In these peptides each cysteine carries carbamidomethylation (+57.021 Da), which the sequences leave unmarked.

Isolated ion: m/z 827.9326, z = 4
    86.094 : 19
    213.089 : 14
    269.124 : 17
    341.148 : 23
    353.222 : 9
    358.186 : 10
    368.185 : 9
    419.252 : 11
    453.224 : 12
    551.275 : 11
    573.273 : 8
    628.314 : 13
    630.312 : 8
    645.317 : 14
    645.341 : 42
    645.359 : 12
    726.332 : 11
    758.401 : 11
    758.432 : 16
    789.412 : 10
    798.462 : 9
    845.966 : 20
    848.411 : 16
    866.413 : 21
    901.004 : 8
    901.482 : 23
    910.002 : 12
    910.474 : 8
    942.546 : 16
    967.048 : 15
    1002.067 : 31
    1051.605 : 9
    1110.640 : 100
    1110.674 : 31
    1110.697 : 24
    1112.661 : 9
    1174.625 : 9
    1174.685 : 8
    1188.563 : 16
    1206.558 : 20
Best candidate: GAGTVFDAFPDQVAIQLNDTHPALAIPELMR picked at isotope +1 90%
Calculated monoisotopic mass: 3306.6707 Da
Backbone bonds with an ion: 11 of 30
Measured neutral mass: 3307.701 Da (M+1 peak)
Assignments: 1110.640 (y10), 645.341 (y5), 1002.067 (y18 2+), 341.148 (int(PDQ)), 901.482 (y16-NH3 2+), 866.413 (b9), 1206.558 (b12), 845.966 (y15 2+), 86.094 (immonium L/I), 269.124 (b4-H2O), 848.411 (b9-H2O), 758.432 (y6), 1188.563 (b12-H2O), 942.546 (y8), 213.089 (int(PD)), 628.314 (y5-NH3), 910.002 (y16 2+), 419.252 (y3), 789.412 (y14 2+), 1051.605 (y19 2+), 353.222 (int(PALA))

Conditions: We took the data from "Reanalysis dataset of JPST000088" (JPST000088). Sample origin: Homo sapiens. Protease used: trypsin. Mass spectrometer used: TripleTOF 5600.